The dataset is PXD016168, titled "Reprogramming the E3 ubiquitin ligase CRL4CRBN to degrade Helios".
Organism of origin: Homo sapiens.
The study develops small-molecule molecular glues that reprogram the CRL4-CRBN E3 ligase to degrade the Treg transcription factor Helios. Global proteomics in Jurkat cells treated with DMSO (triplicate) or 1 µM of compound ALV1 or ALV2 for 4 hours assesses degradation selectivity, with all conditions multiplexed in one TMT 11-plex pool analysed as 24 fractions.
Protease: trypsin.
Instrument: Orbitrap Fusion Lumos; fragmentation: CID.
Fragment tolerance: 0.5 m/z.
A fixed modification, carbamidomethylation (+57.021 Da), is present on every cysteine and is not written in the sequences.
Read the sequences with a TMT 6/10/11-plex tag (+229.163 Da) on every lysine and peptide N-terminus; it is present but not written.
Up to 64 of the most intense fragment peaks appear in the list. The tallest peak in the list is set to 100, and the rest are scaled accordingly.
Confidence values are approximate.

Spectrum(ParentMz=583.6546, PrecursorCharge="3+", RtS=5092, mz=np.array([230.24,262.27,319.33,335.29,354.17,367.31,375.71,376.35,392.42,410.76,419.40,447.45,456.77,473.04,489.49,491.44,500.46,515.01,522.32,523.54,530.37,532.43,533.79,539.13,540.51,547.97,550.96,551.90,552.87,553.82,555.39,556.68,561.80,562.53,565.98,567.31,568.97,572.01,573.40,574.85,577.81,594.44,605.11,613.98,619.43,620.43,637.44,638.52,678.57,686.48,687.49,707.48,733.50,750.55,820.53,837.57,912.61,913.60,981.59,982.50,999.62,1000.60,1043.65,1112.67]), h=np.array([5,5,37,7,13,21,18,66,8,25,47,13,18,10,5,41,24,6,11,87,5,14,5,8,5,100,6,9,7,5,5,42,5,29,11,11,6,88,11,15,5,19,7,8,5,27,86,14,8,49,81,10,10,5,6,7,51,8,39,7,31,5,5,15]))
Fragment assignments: 262.27 y2^2, 319.33 y3^2, 375.71 y4^2, 376.35 y1, 392.42 b5^2, 419.40 y5^2, 456.77 b6^2, 491.44 b7-H2O^2, 500.46 b7^2, 523.54 y2 or y7-H2O^2, 532.43 y7^2, 547.97 b8-H2O^2, 556.68 b8^2, 577.81 p-H2O^3, 613.98 b9^2, 619.43 y3-H2O, 620.43 y3-NH3, 637.44 y3, 638.52 y3 isotope, 678.57 b10-H2O^2, 686.48 b4, 687.49 b10^2, 733.50 y4-NH3, 750.55 y4, 820.53 y5-NH3, 837.57 y5, 912.61 b6, 913.60 b6 isotope, 981.59 b7-H2O, 982.50 b7-H2O isotope, 999.62 b7, 1000.60 b7 isotope, 1112.67 b8
Candidate: IVEDPESLNM[Oxidation]K
Match confidence: almost certain, 99%
Also possible: none in contention
Modified residues: oxidation on M10; Bonds covered: 7 of 10; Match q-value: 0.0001; Protein match: FAST kinase domain-containing protein 2, mitochondrial (FASTKD2, Q9NYY8); Protein's organism: Homo sapiens; Order not fixed by the main ion series: I1-D4